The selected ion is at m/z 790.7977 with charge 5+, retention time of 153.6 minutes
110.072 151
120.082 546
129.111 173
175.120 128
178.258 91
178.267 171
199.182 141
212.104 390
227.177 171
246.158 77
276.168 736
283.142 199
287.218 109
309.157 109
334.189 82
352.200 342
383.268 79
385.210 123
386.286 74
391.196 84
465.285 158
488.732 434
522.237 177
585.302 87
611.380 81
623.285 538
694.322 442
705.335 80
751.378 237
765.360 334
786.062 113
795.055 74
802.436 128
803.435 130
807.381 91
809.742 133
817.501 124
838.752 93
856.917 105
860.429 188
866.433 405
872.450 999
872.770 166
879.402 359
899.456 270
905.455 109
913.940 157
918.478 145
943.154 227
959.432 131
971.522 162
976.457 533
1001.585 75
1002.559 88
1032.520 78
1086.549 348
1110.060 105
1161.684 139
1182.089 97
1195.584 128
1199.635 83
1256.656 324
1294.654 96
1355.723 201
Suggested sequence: LTHIGNDPFNYHGFVNPPVVHASTVLFPNAATMDTR
Confidence in the match: firm, 99%
Runners-up: none in contention
Elemental formula: C179H265N49O51S
Precursor mass error: +3.8 ppm
Matched intensity: 59%
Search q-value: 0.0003
Protein: Cystathionine beta-lyase protein (metC, Q2K901)
Position in protein: 17-52
Taxon: Rhizobium etli
Measured neutral mass: 3948.952 Da
Annotated peaks: 175.120 y1+ +R; 276.168 y2+ +T; 391.196 y3+ +D; 522.237 y4+ +M; 623.285 y5+ +T; 694.322 y6+ +A; 765.360 y7+ +A; 879.402 y8+ +N; 976.457 y9+ +P; 488.732 y9++; 866.433 y16++; 352.200 b3+ +LTH; 465.285 b4+ +I; 751.378 b7+ +GND; 705.335 b12++; 807.381 b14++ +GF; 856.917 b15++ +V; 913.940 b16++ +N; 1110.060 b20++; 786.062 b21+++ +H; 809.742 b22+++ +A; 838.752 b23+++ +S; 905.455 b25+++ +TV; 943.154 b26+++ +L; 959.432 y9-NH3+; 334.189 b3-H2O+; 212.104 internal NP; 283.142 internal PNA; 309.157 internal NPP; 110.072 H immonium; 120.082 F immonium
Probably mixed in: LIVGLDVPTIGEAER/2 at m/z 791.45, with 227.177 b2+; 383.268 b4+; 611.380 b6+; 872.450 y8+; 971.522 y9+; 1086.549 y10+; 1199.635 y11+; 1256.656 y12+; 1355.723 y13+

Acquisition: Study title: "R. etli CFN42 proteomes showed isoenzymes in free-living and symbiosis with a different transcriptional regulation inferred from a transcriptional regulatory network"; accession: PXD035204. Biological source: Rhizobium etli CFN 42. Experimental condition: strain: CFN42; material: bacteroids from root nodules; setting: symbiosis with Phaseolus vulgaris; time: 18 days post-inoculation. Digestion: trypsin. Which instrument and fragmentation? LTQ and HCD.